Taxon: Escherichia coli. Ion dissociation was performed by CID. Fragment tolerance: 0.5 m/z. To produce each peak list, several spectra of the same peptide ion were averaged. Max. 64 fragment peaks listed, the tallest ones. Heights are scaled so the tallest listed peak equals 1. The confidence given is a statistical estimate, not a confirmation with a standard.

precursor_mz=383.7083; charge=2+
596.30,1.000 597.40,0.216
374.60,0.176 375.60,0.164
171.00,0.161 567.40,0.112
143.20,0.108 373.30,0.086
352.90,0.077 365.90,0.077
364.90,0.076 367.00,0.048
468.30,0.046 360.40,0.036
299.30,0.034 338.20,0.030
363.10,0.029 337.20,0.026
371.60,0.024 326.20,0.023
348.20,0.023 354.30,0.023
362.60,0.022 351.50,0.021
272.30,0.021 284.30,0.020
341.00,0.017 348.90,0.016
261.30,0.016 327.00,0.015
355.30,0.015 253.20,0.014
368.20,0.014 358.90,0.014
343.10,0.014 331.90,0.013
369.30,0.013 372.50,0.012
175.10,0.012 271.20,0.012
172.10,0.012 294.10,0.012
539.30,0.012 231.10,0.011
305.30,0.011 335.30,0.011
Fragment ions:
m/z 468.30: y4+
m/z 596.30: y6+
m/z 348.20: y7++
m/z 171.00: b2+
m/z 299.30: b4+
m/z 143.20: a2+
m/z 374.60: precursor-H2O++
m/z 597.40: y6+ isotope
Potential peptides:
* AVGAYSAK 99%
Modified residues: none
Molecular formula: C34H55N9O11
Calculated monoisotopic mass: 765.4021 Da
Explained intensity: 60%
Bonds covered: 3 of 7
Protein match: Aldehyde reductase YahK (yahK, P75691)
Position in protein: 5-12
Residues the ladder does not order: G3-A4, Y5-K8